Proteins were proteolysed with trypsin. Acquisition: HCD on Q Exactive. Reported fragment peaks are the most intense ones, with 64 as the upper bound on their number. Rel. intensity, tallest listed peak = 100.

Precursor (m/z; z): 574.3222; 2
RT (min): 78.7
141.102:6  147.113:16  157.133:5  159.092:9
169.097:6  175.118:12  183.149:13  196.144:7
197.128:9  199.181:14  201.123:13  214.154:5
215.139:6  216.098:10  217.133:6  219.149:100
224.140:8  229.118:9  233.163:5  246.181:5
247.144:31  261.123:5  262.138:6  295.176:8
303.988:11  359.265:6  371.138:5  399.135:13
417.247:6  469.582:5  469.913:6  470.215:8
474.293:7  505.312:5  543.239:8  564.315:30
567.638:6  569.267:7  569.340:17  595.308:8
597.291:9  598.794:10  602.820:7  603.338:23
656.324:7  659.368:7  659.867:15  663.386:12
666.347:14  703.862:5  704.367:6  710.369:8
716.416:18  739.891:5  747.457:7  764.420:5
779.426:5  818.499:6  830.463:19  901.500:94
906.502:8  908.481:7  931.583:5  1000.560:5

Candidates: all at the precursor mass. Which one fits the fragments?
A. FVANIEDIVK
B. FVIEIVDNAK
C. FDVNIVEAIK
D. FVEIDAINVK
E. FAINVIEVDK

Answer: A

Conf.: 0.99
Interpreted peaks:
  147.113 y1
  201.123 int DI-CO
  219.149 a2
  229.118 int DI
  246.181 y2
  247.144 b2
  359.265 y3
  474.293 y4
  603.338 y5
  716.416 y6
  830.463 y7
  901.500 y8
  1000.560 y9
Apparently also in the isolation window: GFHQVPFGSTVFIER/3 at m/z 574.30, with y1 175.118, y3 417.247, b4 470.215, y4 564.315, y5 663.386, y8 908.481